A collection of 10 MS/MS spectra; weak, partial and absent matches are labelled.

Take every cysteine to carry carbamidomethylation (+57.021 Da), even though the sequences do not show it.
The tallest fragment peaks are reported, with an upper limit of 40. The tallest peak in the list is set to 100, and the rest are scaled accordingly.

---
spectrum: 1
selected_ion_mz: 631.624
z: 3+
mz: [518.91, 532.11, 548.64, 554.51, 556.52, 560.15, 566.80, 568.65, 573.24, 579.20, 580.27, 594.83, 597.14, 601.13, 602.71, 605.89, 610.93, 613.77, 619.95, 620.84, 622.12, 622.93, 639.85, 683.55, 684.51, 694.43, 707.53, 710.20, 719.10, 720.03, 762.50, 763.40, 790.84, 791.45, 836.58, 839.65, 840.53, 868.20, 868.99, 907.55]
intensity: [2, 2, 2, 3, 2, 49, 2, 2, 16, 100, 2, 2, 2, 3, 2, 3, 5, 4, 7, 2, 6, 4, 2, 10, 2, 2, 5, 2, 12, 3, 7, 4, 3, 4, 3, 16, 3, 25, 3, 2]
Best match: SAGPGSASGGSQWGSATDGKK - 0.99
Elemental formula: C77H121N25O31 | Cleavages seen: 6 of 20 | Species: Chlamydomonas reinhardtii
Ion assignments:
y14++: 683.55
y15++: 719.10
y16++: 762.50
y17++: 790.84
y18++: 839.65
y18+++: 560.15
y19++: 868.20
y19+++: 579.20

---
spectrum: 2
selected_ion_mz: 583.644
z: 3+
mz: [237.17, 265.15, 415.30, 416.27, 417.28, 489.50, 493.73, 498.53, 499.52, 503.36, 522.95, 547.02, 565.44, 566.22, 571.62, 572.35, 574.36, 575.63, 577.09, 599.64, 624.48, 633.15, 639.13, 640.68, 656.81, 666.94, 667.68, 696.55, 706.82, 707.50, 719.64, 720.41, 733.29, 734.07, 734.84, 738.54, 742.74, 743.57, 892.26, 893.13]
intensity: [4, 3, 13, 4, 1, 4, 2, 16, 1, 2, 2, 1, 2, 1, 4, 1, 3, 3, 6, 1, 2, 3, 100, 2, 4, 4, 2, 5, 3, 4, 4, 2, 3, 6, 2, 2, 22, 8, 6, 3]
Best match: no reliable match

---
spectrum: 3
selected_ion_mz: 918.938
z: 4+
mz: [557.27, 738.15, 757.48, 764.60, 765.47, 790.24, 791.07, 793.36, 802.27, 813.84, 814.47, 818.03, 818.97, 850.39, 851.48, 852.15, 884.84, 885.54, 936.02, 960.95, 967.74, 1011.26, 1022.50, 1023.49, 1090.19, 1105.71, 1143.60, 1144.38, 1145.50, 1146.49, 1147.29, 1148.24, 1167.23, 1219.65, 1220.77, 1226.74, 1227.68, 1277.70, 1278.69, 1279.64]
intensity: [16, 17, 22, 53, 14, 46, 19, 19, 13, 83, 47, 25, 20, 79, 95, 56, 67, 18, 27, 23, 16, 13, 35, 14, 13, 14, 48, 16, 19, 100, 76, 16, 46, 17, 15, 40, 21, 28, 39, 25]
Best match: MHGGGPPVVAGTPLHHDYTTENVALVTAGCCNLAR - 0.90
Elemental formula: C156H246N48O49S3 | Cleavages seen: 9 of 34 | Species: Chlamydomonas reinhardtii
Ion assignments:
y6: 793.36
y7: 850.39
y9: 1022.50
b23+++: 790.24
b24+++: 813.84
b25+++: 851.48
b26+++: 884.84
b29+++: 960.95
b32+++: 1105.71
b33+++: 1143.60
b34+++: 1167.23
b10-H2O: 885.54
y9 iso1: 1023.49

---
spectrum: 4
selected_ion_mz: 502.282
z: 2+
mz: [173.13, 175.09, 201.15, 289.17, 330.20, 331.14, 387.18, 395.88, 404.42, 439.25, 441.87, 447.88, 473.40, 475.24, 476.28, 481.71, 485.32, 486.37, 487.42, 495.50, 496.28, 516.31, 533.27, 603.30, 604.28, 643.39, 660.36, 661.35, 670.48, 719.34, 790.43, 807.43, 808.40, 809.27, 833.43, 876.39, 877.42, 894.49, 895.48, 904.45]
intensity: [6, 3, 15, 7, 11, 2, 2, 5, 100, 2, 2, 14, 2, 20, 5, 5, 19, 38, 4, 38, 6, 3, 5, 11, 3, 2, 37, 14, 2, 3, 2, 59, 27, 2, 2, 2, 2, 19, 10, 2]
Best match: VGQTTVSRR - 0.70
Ion assignments:
y1: 175.09
y6: 719.34
y8: 904.45

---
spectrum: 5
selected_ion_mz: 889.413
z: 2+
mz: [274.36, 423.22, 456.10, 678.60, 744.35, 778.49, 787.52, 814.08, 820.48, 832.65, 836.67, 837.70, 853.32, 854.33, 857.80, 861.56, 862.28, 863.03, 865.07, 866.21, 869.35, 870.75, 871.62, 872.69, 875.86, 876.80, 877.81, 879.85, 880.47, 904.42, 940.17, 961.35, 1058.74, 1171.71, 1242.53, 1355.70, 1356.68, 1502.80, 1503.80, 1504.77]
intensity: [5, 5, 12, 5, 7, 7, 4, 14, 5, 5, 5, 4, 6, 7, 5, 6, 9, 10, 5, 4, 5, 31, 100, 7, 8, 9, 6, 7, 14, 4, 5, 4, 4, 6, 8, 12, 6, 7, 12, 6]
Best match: DGLITEQDWLAIMSAD - 0.90
Elemental formula: C77H120N18O28S | Cleavages seen: 4 of 15 | Species: Chlamydomonas reinhardtii
Ion assignments:
y4: 423.22
b9: 1058.74
b10: 1171.71
b11: 1242.53
b12: 1355.70
y3-H2O: 274.36
b8-H2O: 854.33
precursor-H2O++: 880.47
b12 iso1: 1356.68

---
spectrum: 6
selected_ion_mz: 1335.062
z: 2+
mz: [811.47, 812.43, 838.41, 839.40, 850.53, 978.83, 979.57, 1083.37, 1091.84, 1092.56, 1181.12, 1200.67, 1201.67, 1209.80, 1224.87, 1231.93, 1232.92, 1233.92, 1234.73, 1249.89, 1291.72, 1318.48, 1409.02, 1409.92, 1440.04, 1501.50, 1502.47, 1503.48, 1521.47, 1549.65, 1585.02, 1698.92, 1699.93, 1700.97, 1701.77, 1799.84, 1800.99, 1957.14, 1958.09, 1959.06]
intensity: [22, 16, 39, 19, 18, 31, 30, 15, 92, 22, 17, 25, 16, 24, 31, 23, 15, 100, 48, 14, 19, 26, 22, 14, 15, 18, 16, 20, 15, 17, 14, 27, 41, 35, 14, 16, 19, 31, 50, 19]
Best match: unknown

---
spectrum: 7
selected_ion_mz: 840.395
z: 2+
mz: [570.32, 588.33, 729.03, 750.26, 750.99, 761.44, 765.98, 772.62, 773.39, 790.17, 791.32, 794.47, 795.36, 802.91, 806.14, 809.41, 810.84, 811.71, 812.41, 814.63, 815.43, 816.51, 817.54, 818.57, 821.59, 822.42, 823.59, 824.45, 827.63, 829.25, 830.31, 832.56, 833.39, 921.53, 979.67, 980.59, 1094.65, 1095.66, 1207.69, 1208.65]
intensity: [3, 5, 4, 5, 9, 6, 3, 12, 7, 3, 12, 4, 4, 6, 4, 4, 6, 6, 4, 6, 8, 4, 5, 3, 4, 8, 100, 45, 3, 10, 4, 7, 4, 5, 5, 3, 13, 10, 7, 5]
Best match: not identified

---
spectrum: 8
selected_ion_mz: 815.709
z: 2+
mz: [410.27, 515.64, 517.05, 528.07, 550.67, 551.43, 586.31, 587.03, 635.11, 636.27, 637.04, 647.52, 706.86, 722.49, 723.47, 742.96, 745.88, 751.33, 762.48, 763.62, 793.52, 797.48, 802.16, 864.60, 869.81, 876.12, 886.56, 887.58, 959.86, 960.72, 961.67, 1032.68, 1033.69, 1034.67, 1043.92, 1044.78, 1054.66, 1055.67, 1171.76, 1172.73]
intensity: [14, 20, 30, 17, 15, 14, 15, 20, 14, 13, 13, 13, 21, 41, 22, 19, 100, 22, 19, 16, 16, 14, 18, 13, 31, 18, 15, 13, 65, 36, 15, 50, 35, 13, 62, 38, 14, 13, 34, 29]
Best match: unassigned

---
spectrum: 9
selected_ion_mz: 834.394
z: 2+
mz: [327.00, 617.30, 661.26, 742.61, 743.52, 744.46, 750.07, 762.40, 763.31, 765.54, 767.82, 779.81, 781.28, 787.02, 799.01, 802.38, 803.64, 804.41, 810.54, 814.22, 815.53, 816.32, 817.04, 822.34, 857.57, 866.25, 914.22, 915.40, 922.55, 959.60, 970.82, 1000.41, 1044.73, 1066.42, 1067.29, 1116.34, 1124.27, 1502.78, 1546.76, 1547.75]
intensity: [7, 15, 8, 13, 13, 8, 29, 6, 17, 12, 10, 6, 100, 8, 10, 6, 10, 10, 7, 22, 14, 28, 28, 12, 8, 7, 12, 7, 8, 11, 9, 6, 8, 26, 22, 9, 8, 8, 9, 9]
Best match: none found

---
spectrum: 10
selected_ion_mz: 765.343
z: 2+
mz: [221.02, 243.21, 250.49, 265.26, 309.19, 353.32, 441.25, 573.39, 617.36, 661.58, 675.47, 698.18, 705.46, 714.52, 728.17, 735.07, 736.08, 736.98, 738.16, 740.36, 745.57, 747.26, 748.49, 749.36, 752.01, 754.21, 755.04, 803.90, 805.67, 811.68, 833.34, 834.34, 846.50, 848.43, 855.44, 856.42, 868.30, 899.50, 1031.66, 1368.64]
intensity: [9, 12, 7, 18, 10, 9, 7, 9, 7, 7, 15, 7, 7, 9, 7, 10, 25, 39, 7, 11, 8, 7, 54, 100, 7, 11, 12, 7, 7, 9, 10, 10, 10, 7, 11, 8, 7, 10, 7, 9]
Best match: not identified

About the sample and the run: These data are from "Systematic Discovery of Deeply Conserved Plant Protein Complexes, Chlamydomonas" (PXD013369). Origin (species): Chlamydomonas reinhardtii. Recorded for this sample: run type: fraction series; strain: UTEX 2337 (cell wall-less); material: whole cells; extract: nuclear extract (CelLytic PN kit); method: size exclusion fractionation (BioSep-SEC-s4000), Orbitrap Fusion; fraction: 34. The proteins were cleaved with trypsin. Low-resolution MS/MS; allow 0.5 m/z on fragment masses.